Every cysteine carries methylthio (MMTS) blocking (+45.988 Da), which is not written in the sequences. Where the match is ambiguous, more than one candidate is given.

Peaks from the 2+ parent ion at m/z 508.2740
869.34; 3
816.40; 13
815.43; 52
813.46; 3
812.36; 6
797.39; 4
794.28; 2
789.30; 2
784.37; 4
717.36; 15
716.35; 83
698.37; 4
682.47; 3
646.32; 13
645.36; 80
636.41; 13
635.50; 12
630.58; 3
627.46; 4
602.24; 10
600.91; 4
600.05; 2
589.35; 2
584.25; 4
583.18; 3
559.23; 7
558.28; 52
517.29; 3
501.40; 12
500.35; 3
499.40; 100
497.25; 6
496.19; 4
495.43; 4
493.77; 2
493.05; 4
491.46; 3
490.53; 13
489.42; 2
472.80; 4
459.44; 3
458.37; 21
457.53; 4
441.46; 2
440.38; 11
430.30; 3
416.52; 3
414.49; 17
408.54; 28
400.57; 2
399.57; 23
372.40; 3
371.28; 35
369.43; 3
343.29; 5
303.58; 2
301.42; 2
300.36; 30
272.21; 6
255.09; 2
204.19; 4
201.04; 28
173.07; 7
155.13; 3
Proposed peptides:
1) AEVASGSPLGK	high
Formula: C43H74N12O16
Precursor mass error: -1.1 ppm
Explained intensity: 76%
Backbone bonds with an ion: 8 of 10
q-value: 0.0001
Species: Bemisia tabaci
Precursor neutral mass: 1014.533 Da
Residues the ladder does not order: P8-L9, G10-K11
What each peak is: 204.19: y2 | 501.40: y5 | 558.28: y6 | 645.36: y7 | 716.35: y8 | 815.43: y9 | 408.54: y9++ | 472.80: y10++ | 201.04: b2 | 371.28: b4 | 458.37: b5 | 602.24: b7 | 812.36: b9 | 698.37: y8-H2O | 797.39: y9-H2O | 497.25: b6-H2O | 584.25: b7-H2O | 173.07: a2 | 272.21: a3 | 343.29: a4 | 784.37: a9 | 499.40: p-H2O++ | 372.40: b4 13C | 459.44: b5 13C | 559.23: y6 13C | 646.32: y7 13C | 717.36: y8 13C | 813.46: b9 13C | 816.40: y9 13C

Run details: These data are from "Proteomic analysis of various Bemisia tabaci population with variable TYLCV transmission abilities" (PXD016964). Sampled organism(s): Bemisia tabaci. Experimental condition: material: whole adult insects; medium: cotton seedlings. Peptides were generated by digestion with trypsin. Recorded on LTQ Orbitrap Velos. Expect fragment mass errors of up to 0.5 m/z.